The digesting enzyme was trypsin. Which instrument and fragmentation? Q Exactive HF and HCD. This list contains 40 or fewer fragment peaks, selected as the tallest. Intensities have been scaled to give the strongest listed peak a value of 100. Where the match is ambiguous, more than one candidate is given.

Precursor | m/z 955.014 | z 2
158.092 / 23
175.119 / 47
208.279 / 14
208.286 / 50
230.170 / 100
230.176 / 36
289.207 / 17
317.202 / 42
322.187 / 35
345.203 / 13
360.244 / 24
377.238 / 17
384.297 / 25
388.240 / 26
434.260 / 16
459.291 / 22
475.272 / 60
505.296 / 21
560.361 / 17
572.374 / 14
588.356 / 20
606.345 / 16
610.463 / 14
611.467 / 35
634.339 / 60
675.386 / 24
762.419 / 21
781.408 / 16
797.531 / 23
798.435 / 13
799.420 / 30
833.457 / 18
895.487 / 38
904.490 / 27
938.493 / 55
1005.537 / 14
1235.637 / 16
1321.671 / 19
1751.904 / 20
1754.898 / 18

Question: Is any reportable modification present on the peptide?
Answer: Yes - a TMT 6/10/11-plex tag on the N-terminus.

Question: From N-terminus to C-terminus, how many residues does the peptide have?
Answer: 17 residues in total.

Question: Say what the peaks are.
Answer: 230.17 whole tag, 475.27 b3, 175.12 y1, 317.20 b1, 904.49 b8, 388.24 b2, 675.39 b5, 360.24 a2, 158.09 y1-NH3, 762.42 b6, 588.36 b4, 1321.67 y13, 833.46 b7, 560.36 a4, 289.21 a1, 1005.54 b9

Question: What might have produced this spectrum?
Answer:
1. [TMT6plex]-SASLSSAATTGLTTQQR - 99%

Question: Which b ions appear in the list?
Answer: b1, b2, b3, b4, b5, b6, b7, b8 and b9.

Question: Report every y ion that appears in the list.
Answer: y1 and y13.